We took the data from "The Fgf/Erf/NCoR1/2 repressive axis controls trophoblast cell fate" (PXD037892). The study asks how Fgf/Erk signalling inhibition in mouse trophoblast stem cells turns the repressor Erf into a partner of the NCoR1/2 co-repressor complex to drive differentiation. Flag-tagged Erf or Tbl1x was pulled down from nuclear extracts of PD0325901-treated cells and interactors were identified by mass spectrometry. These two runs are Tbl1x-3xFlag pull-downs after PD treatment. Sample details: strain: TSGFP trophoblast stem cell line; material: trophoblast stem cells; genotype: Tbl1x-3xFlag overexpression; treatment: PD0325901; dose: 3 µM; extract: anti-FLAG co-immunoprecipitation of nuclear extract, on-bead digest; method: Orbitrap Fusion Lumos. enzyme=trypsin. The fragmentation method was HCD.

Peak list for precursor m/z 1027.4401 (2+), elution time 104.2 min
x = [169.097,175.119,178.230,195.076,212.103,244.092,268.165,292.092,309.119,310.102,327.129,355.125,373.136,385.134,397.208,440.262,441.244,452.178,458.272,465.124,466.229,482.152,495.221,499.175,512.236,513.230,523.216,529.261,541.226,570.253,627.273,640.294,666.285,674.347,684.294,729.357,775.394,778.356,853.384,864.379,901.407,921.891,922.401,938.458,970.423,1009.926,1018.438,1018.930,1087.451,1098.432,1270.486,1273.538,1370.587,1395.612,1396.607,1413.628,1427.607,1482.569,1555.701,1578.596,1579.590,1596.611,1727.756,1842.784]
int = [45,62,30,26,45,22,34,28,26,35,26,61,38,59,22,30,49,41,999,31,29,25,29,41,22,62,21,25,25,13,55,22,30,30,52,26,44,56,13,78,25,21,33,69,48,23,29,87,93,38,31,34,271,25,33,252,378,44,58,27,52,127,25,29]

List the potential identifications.
NPDGDKGPWC(+45.99)YTTDPSVR (0.99)

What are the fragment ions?
y1 (175.12); y4 (458.27); y6 (674.35); y7 (775.39); y8 (938.46); y9 (1087.45); y10 (1273.54); y11 (1370.59); y12 (1427.61); y13 (1555.70); y13^2 (778.36); y15 (1727.76); y15^2 (864.38); y16 (1842.78); y16^2 (921.89); y17^2 (970.42); b2 (212.10); b3 (327.13); b5 (499.18); b6 (627.27); b7 (684.29); b14 (1596.61); y4-H2O (440.26); y4-NH3 (441.24); b2-NH3 (195.08); b3-H2O (309.12); b3-NH3 (310.10); b5-NH3 (482.15); b7-H2O (666.29); b14-H2O (1578.60); b14-NH3 (1579.59); prec-H2O^2 (1018.44); prec-NH3^2 (1018.93); PDGD internal (385.13); PDGDK internal (513.23); PDGDKG internal (570.25)
Another precursor seems to contribute: EDQPAVPGETQGDNYFTGK/2 at m/z 1026.96, with b3 (373.14); b5 (541.23); b6 (640.29); y6 (729.36); y8 (901.41); y13 (1413.63)